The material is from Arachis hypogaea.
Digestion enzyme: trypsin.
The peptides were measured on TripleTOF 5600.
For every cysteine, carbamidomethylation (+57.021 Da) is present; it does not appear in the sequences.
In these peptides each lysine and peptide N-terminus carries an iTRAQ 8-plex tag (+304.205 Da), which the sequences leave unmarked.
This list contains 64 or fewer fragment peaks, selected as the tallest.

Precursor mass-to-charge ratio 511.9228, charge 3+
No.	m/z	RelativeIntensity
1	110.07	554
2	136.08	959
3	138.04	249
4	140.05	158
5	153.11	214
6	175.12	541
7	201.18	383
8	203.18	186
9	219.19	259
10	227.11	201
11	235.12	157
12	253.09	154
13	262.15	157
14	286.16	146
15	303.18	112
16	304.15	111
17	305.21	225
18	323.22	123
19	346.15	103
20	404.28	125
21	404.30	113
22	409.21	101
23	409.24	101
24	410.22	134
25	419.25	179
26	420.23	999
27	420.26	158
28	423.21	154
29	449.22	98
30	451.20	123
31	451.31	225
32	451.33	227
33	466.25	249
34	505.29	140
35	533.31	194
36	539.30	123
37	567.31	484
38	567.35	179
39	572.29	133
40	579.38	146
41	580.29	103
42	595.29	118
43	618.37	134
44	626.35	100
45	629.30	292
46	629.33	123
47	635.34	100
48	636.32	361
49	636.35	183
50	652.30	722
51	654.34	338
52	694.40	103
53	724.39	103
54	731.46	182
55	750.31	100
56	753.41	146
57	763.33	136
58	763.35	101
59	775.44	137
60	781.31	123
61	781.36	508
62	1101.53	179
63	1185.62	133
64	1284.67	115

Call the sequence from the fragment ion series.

The precursor appears at m/z 511.9228 with charge 3+; its neutral mass is 1532.747 Da.

For the y series, read from the C-terminus and start from water plus a proton (19.018):
y1 175.12: +156.10 = R
y2 303.18: +128.06 = Q
y4 595.29: +292.11 = possibly E + Y (order not shown)
y5 652.30: +57.01 = G
y6 781.36: +129.06 = E
MH+ exceeds the last y ion by 752.39, corresponding to unidentified residues

b ladder as read from the N-terminus, with a proton (1.007) as the base:
b1 420.23: +419.22 = D with the terminal +304.21
b2 567.31: +147.08 = F
b3 654.34: +87.03 = S
b4 753.41: +99.07 = V

The steps fix DFSVEG<292.11>QR, where a mass stands for residues that they leave open.

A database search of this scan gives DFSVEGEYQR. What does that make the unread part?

292.11 Da is EY, whose residues add up to 292.106.
The whole peptide comes to 1532.741 Da, against 1532.747 measured.

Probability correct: 90%
Identified fragments: 175.12: y1, 303.18: y2, 595.29: y4, 652.30: y5, 781.36: y6, 420.23: b1, 567.31: b2, 654.34: b3, 753.41: b4, 286.16: y2-NH3, 449.22: y3-NH3, 763.33: y6-H2O, 636.32: b3-H2O, 539.30: a2, 626.35: a3, 136.08: Imm-Y, 305.21: cleaved tag